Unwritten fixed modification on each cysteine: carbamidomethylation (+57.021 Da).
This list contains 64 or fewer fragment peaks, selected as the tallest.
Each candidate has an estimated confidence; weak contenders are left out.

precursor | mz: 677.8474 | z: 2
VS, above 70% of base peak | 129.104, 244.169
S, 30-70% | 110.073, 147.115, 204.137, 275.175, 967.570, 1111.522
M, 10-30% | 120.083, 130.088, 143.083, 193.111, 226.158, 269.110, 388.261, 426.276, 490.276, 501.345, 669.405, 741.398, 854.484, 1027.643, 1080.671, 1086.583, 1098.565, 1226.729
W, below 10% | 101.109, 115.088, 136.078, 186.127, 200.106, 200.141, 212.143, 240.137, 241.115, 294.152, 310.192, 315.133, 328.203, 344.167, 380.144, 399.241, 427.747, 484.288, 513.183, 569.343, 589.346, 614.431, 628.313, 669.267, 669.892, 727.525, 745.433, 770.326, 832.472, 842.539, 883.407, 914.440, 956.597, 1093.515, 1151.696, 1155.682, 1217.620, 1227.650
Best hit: HMEN[Deamidated]GVTLLDPK
ID confidence: 98%
Modifications: deamidation on N4
Elemental formula: C58H95N15O20S
Calculated monoisotopic mass: 1353.6599 Da
Share of listed intensity explained: 41%
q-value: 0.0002
From protein: Bifunctional protein GlmU (glmU, A0AAW9JRB1)
Protein's organism: Carnobacterium maltaromaticum
Observed mass: 1353.680 Da
Matched peaks:
101.109: immonium K
110.073: immonium H
129.104: y1-H2O
130.088: y1-NH3
147.115: y1
226.158: y2-H2O
241.115: a2
244.169: y2
269.110: b2
380.144: b3-H2O
513.183: b4
770.326: b7
883.407: b8
1086.583: y10
1093.515: b10-H2O
1111.522: b10
1217.620: y11

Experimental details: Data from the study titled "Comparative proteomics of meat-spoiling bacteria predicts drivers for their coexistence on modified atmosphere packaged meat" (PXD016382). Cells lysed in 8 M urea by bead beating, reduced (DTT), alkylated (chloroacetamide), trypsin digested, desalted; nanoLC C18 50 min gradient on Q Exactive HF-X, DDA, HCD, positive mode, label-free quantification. Experimental condition: material: bacterial cells; medium: meat simulation medium; time: exponential growth phase. The proteins had been digested by trypsin. Mass spectrometer Q Exactive HF-X, fragmentation HCD.